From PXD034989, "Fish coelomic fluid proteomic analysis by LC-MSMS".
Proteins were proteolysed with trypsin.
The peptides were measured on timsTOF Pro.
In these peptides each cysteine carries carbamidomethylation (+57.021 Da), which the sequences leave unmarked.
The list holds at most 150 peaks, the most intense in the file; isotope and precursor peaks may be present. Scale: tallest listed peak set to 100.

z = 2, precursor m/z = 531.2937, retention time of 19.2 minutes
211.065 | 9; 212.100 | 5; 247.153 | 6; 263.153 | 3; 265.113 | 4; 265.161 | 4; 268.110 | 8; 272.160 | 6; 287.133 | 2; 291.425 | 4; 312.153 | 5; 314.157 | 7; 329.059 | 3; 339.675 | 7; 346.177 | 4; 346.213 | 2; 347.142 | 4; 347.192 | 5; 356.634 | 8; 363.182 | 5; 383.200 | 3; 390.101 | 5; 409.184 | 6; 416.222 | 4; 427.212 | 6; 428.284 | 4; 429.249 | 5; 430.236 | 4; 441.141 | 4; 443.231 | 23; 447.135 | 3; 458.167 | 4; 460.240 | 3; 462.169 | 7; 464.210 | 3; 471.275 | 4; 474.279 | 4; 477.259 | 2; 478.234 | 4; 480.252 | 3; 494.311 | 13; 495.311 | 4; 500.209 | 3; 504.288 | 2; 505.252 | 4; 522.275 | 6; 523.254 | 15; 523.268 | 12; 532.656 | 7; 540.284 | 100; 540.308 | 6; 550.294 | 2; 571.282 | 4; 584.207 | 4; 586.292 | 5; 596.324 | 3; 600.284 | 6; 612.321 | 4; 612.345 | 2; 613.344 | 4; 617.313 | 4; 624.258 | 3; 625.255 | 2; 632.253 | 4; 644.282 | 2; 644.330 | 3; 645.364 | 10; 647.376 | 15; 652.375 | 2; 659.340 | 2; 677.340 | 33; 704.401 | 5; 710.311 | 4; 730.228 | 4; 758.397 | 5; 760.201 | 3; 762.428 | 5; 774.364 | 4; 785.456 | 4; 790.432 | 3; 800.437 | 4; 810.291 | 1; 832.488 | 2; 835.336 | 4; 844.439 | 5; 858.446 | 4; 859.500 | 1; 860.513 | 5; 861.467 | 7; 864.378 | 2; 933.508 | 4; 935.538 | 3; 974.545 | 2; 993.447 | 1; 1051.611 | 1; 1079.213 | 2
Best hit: SIALHPPNGR
Match confidence: 0.99
Alternatives: none
Modified residues: none
Formula: C46H76N16O13
Monoisotopic mass: 1060.5778 Da
Precursor mass error: -4.6 ppm
Matched intensity: 34%
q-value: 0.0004
From protein: Very low-density lipoprotein receptor-like (lrp13, A0A8C9ZWA4)
Position in protein: 976-985
Neutral mass: 1060.573 Da
Annotation: 272.160 is b3, 346.177 is y3, 443.231 is y4, 504.288 is b5-H2O, 523.268 is y5-NH3, 540.284 is y5, 677.340 is y6, 790.432 is y7, 844.439 is y8-NH3, 861.467 is y8, 974.545 is y9